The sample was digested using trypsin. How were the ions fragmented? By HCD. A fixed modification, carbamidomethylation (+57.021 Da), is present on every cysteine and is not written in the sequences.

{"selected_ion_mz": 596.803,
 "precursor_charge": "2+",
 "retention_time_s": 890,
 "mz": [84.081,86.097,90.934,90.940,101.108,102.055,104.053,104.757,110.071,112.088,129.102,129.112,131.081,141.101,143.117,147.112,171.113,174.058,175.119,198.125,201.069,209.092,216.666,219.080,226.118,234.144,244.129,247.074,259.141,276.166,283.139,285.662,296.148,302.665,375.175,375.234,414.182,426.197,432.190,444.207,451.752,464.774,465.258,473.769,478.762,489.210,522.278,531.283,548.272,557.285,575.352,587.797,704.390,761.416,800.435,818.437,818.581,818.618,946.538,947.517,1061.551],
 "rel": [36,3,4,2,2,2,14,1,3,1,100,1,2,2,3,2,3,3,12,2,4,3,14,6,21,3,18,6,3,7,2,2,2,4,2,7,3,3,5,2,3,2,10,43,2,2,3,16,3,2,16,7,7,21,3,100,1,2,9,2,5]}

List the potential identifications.
MDKGGETVVTR - secure

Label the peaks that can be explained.
175.119  y1
276.166  y2
375.234  y3
575.352  y5
704.390  y6
761.416  y7
818.437  y8
946.538  y9
473.769  y9^2
1061.551  y10
531.283  y10^2
247.074  b2
375.175  b3
432.190  b4
489.210  b5
259.141  y2-17
800.435  y8-18
465.258  y9-17^2
522.278  y10-18^2
414.182  b4-18
219.080  a2
587.797  p-18^2
244.129  int(DK)
84.081  Imm-K-17
101.108  Imm-K
102.055  Imm-E
104.053  Imm-M
112.088  Imm-R-17

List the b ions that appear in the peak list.
b2, b3, b4 and b5.

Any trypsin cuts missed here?
1, on the C-terminal side of K3.

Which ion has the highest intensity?
The peak at m/z 818.437 is the ion y8, which here means the last 8 residues (GGETVVTR), charge 1+.